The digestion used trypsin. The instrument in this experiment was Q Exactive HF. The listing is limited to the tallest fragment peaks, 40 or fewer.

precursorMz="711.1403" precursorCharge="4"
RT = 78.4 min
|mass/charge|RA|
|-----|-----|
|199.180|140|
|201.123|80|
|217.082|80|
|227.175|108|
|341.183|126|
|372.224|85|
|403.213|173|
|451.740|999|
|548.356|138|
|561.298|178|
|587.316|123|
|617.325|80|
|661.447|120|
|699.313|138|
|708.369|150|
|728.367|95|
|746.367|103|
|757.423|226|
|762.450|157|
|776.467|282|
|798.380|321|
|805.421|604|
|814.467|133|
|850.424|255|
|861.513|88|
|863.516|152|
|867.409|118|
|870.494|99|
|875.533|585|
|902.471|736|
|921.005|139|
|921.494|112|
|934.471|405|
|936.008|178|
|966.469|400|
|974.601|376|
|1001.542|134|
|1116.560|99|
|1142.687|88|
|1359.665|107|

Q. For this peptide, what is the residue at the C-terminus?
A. R = arginine.

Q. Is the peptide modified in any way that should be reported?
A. Modifications to report: none.

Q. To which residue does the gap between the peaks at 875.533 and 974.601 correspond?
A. Observed difference: 99.068. Matching residue: valine (V). Residue mass: 99.068.

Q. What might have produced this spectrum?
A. ILLAHIDVVPAPDKGWDVPPFSGLER
Probability correct: 0.99

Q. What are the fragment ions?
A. 199.180 -> a2; 227.175 -> b2; 341.183 -> PDK internal; 403.213 -> y7 2+; 451.740 -> y8 2+; 548.356 -> b5; 561.298 -> y5; 661.447 -> b6; 699.313 -> PDKGWD internal; 708.369 -> y6; 776.467 -> b7; 805.421 -> y7; 850.424 -> y15 2+; 875.533 -> b8; 902.471 -> y8; 921.005 -> b17 2+; 934.471 -> y17 2+; 974.601 -> b9; 1001.542 -> y9; 1116.560 -> y10; 1142.687 -> b11; 1359.665 -> y12

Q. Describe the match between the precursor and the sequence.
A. By calculation the m/z is 711.1379, which means an error of +3.4 ppm.

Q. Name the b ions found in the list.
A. b2, b5, b6, b7, b8, b9, b11 and b17.

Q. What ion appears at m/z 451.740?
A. The ion at m/z 451.740 is y8 2+, corresponding to the last 8 residues (PPFSGLER), charge 2+.